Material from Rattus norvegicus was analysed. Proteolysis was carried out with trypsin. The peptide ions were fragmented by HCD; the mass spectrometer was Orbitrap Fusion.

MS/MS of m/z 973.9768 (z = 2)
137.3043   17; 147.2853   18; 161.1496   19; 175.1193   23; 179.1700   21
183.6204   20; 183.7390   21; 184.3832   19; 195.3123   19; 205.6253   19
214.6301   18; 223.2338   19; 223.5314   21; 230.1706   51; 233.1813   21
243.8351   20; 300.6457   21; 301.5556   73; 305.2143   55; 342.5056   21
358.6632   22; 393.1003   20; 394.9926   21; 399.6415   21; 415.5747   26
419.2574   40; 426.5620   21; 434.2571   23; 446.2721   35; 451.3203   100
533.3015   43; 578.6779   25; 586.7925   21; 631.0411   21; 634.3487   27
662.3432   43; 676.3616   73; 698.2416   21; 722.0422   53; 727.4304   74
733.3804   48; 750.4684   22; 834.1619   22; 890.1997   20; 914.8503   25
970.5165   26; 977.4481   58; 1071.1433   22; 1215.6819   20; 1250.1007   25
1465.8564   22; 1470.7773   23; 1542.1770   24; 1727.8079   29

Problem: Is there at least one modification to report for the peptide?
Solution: Yes. Modification list: a TMTpro tag on the N-terminus and a TMTpro tag on K11.

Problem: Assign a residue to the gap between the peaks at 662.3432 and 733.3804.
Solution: Taking the difference yields 71.0372, in agreement with alanine (A), residue mass 71.0371.

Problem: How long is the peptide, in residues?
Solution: Residue count: 11.

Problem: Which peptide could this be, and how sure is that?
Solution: (tmtpro)-NNEAEDQDFEK(tmtpro) (90%)

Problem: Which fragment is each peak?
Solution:
m/z 451.3203: y1
m/z 727.4304: y3
m/z 977.4481: b6
m/z 305.2143: whole tag
m/z 733.3804: b4
m/z 662.3432: b3
m/z 533.3015: b2
m/z 419.2574: b1
m/z 634.3487: a3
m/z 970.5165: y5

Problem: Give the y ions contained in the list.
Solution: y1, y3 and y5.